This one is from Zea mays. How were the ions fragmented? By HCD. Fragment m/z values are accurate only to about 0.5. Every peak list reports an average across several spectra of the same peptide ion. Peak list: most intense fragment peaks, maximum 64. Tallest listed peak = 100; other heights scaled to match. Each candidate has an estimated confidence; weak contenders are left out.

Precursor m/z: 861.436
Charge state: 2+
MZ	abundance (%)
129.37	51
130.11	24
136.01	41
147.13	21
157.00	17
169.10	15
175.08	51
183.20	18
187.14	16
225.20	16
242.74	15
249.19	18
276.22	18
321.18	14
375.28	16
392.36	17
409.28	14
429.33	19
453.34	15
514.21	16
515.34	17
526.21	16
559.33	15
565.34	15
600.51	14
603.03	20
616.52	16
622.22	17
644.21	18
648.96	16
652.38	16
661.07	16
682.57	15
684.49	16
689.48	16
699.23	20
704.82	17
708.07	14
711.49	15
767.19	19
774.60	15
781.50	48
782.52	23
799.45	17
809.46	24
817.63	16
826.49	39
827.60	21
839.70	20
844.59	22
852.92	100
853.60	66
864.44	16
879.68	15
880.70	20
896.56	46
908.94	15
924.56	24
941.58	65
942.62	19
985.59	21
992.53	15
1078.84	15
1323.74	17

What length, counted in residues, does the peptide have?
14 residues in total.

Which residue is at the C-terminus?
Arginine, R.

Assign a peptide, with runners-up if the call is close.
RLEAQLDDQMIAYR (almost certain)

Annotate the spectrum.
a1 at 129.37 | imm(Y) at 136.01 | y1 at 175.08 | y3 at 409.28 | b4-NH3 at 453.34 | b6 at 711.49 | b13^2+ or y13-H2O^2+ at 774.60 | y6 at 781.50 | y6 iso1 at 782.52 | b7-NH3 at 809.46 | b7 at 826.49 | b7 iso1 at 827.60 | parent-H2O^2+ at 852.92 | y7 at 896.56 | b8-NH3 at 924.56 | b8 at 941.58 | b8 iso1 at 942.62 | y11 at 1323.74

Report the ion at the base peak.
The m/z 852.92 peak is parent-H2O^2+, meaning the whole peptide after loss of water.

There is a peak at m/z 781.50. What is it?
Identity of m/z 781.50: y6 - the last 6 residues (QMIAYR), charge 1+.